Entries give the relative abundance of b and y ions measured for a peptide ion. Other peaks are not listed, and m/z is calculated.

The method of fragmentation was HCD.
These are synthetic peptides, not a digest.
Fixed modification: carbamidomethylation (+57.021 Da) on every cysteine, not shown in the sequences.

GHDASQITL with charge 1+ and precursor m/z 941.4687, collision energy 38
* 195.088 | 9623 = b2
* 310.115 | 9999 = b3
* 381.152 | 4992 = b4
* 468.184 | 2617 = b5
* 596.242 | 2170 = b6

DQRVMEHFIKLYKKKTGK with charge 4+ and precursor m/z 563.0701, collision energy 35
* 145.097 | 245 = y4+++
* 147.113 | 9999 = y1
* 200.601 | 330 = b3++
* 204.134 | 1686 = y2
* 244.093 | 555 = b2
* 281.190 | 375 = y5++
* 305.182 | 3210 = y3
* 345.237 | 533 = y6++
* 426.769 | 745 = y7++
* 433.277 | 2544 = y4
* 448.706 | 7895 = b7++
* 451.959 | 251 = y11+++
* 483.311 | 697 = y8++
* 497.645 | 2693 = y12+++
* 499.262 | 1872 = b4
* 522.240 | 4118 = b8++
* 547.358 | 2783 = y9++
* 561.372 | 4099 = y5
* 563.636 | 1922 = b13+++
* 578.782 | 1243 = b9++
* 603.900 | 1754 = y10++
* 606.335 | 396 = b14+++
* 617.362 | 548 = y15+++
* 630.303 | 1567 = b5
* 642.830 | 1521 = b10++
* 649.033 | 669 = b15+++
* 669.396 | 1194 = y16+++
* 677.434 | 2766 = y11++
* 689.467 | 1227 = y6
* 699.372 | 1752 = b11++
* 701.723 | 547 = b17+++
* 745.964 | 607 = y12++
* 759.345 | 5190 = b6
* 780.903 | 673 = b12++
* 852.530 | 1156 = y7
* 896.404 | 1083 = b7
* 965.614 | 770 = y8

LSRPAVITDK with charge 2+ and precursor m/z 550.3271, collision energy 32
* 147.113 | 9208 = y1
* 201.123 | 1667 = b2
* 262.140 | 5644 = y2
* 357.224 | 1683 = b3
* 363.187 | 6269 = y3
* 419.761 | 602 = b8++
* 476.271 | 945 = y4
* 525.314 | 862 = b5
* 624.383 | 9999 = b6
* 737.467 | 7558 = b7
* 743.430 | 1057 = y7
* 838.515 | 4108 = b8
* 953.541 | 9872 = b9

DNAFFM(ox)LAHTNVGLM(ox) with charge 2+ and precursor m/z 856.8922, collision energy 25
* 166.053 | 9999 = y1
* 230.077 | 2005 = b2
* 279.137 | 2469 = y2
* 301.114 | 3654 = b3
* 336.159 | 4414 = y3
* 435.227 | 1451 = y4
* 448.183 | 1240 = b4
* 549.270 | 278 = y5
* 595.251 | 415 = b5
* 633.305 | 199 = y11++
* 639.782 | 521 = b11++
* 650.318 | 303 = y6
* 689.316 | 557 = b12++
* 717.827 | 931 = b13++
* 742.286 | 276 = b6
* 774.369 | 449 = b14++
* 787.377 | 726 = y7
* 855.371 | 326 = b7
* 858.414 | 855 = y8
* 926.408 | 266 = b8
* 971.498 | 766 = y9
* 1063.467 | 374 = b9
* 1118.533 | 980 = y10
* 1164.514 | 346 = b10
* 1265.602 | 1382 = y11
* 1278.557 | 989 = b11
* 1377.626 | 2788 = b12
* 1412.670 | 370 = y12
* 1434.647 | 1362 = b13
* 1547.731 | 1078 = b14

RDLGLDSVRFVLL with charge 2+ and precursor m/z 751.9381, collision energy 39
* 132.102 | 561 = y1
* 245.186 | 2030 = y2
* 272.135 | 4626 = b2
* 335.680 | 200 = b6++
* 379.196 | 571 = b7++
* 385.219 | 751 = b3
* 428.730 | 202 = b8++
* 442.241 | 784 = b4
* 506.780 | 5605 = b9++
* 555.325 | 2203 = b5
* 580.315 | 1410 = b10++
* 629.849 | 1673 = b11++
* 647.424 | 660 = y5
* 670.352 | 9999 = b6
* 686.391 | 1394 = b12++
* 746.492 | 578 = y6
* 757.384 | 3418 = b7
* 833.524 | 6991 = y7
* 856.452 | 1830 = b8
* 948.551 | 1343 = y8
* 1061.635 | 449 = y9
* 1118.657 | 2610 = y10
* 1231.741 | 2595 = y11
* 1346.768 | 1130 = y12

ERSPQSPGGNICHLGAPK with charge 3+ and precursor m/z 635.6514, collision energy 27
* 147.113 | 527 = y1
* 244.166 | 5102 = y2
* 286.151 | 723 = b2
* 299.651 | 895 = b5++
* 311.687 | 639 = y6++
* 315.203 | 627 = y3
* 343.167 | 1515 = b6++
* 372.224 | 2461 = y4
* 373.183 | 618 = b3
* 391.693 | 1379 = b7++
* 391.703 | 1379 = y7++
* 420.204 | 333 = b8++
* 448.245 | 953 = y8++
* 485.308 | 1359 = y5
* 505.266 | 779 = y9++
* 505.736 | 1815 = b10++
* 533.777 | 1199 = y10++
* 562.278 | 2336 = b11++
* 562.287 | 2336 = y11++
* 598.294 | 3711 = b5
* 610.814 | 9999 = y12++
* 622.367 | 2438 = y6
* 642.294 | 456 = b12++
* 654.330 | 2132 = y13++
* 685.326 | 8119 = b6
* 710.823 | 2023 = b13++
* 766.886 | 448 = y15++
* 767.365 | 2170 = b14++
* 782.398 | 6367 = y7
* 795.876 | 1710 = b15++
* 810.402 | 664 = y16++
* 831.394 | 7548 = b16++
* 839.401 | 763 = b8
* 879.921 | 275 = b17++
* 888.452 | 189 = y17++
* 895.482 | 1555 = y8
* 896.422 | 1134 = b9
* 1009.525 | 785 = y9
* 1010.465 | 3039 = b10
* 1066.546 | 429 = y10
* 1123.549 | 2201 = b11
* 1123.568 | 2201 = y11
* 1220.620 | 1637 = y12
* 1283.580 | 330 = b12
* 1307.652 | 182 = y13

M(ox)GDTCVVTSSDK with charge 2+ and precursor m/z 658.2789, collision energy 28
* 147.113 | 1974 = y1
* 205.064 | 4004 = b2
* 320.091 | 2761 = b3
* 349.172 | 2337 = y3
* 421.139 | 1658 = b4
* 436.204 | 4233 = y4
* 537.251 | 9999 = y5
* 556.250 | 1313 = y10++
* 636.320 | 7114 = y6
* 680.238 | 2297 = b6
* 735.388 | 2749 = y7
* 779.306 | 2184 = b7
* 895.419 | 4668 = y8
* 996.467 | 3745 = y9
* 1168.515 | 1560 = y11

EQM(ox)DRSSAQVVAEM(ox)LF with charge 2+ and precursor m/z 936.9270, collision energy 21
* 258.108 | 54 = b2
* 279.170 | 515 = y2
* 426.206 | 2502 = y3
* 555.248 | 1605 = y4
* 574.754 | 522 = b10++
* 624.288 | 845 = b11++
* 626.285 | 4589 = y5
* 659.806 | 839 = b12++
* 676.272 | 210 = b5
* 724.328 | 3156 = b13++
* 725.354 | 2605 = y6
* 763.304 | 222 = b6
* 797.845 | 9999 = b14++
* 808.376 | 486 = y14++
* 824.422 | 1011 = y7
* 850.336 | 482 = b7
* 854.387 | 8256 = b15++
* 921.373 | 1058 = b8
* 952.481 | 732 = y8
* 1023.518 | 280 = y9
* 1049.432 | 1571 = b9
* 1110.550 | 121 = y10
* 1148.500 | 4001 = b10
* 1197.582 | 85 = y11
* 1247.568 | 9115 = b11
* 1318.606 | 2827 = b12
* 1353.683 | 87 = y12
* 1447.648 | 1994 = b13
* 1594.684 | 300 = b14

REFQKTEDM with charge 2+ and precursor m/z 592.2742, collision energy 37
* 150.058 | 3313 = y1
* 265.085 | 2854 = y2
* 286.151 | 1549 = b2
* 345.190 | 400 = b5++
* 395.714 | 3237 = b6++
* 433.219 | 3064 = b3
* 460.235 | 2224 = b7++
* 517.749 | 2469 = b8++
* 561.278 | 9999 = b4
* 623.271 | 535 = y5
* 689.373 | 8964 = b5
* 790.421 | 1438 = b6
* 919.463 | 1164 = b7
* 1034.490 | 693 = b8

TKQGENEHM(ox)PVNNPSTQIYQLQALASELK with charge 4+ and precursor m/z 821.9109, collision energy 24
* 147.113 | 2690 = y1
* 260.197 | 1471 = y2
* 476.271 | 3010 = y4
* 486.790 | 1128 = y9++
* 547.309 | 4409 = y5
* 560.586 | 1276 = b15+++
* 660.393 | 3091 = y6
* 674.650 | 2590 = b18+++
* 691.312 | 1848 = b12++
* 729.004 | 1017 = b19+++
* 731.430 | 6308 = y7
* 748.333 | 6391 = b13++
* 771.690 | 1575 = b20+++
* 809.385 | 2817 = b21+++
* 840.376 | 1772 = b15++
* 852.071 | 876 = b22+++
* 859.488 | 8944 = y8
* 875.750 | 3442 = b23+++
* 890.900 | 1044 = b16++
* 895.488 | 1216 = y16++
* 954.929 | 7699 = b17++
* 957.471 | 829 = y25+++
* 972.572 | 5429 = y9
* 976.478 | 947 = y26+++
* 1011.471 | 9999 = b18++
* 1093.003 | 2925 = b19++
* 1100.631 | 4514 = y10
* 1157.032 | 3425 = b20++
* 1213.574 | 1467 = b21++
* 1263.694 | 4367 = y11